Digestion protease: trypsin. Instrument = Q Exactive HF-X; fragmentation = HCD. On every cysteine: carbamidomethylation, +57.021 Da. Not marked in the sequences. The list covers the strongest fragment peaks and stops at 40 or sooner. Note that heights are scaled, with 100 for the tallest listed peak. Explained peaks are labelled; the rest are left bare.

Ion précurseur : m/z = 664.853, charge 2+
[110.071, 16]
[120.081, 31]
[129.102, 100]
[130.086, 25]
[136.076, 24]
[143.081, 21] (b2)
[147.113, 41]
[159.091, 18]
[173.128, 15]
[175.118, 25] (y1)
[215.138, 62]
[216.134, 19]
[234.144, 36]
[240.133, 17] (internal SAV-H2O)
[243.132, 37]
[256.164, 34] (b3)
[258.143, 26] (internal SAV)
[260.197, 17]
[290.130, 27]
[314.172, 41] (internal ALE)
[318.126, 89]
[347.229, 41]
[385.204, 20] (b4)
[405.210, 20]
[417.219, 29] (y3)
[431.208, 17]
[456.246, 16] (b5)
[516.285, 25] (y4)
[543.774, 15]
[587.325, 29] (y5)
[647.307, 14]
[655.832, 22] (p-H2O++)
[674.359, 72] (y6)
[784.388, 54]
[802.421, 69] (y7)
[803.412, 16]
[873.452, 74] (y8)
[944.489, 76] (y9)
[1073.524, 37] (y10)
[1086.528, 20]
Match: AALEAAQSAVNQR
Confidence: high
PTMs: none
Theoretical neutral mass: 1327.6844 Da
Bonds covered: 10 of 12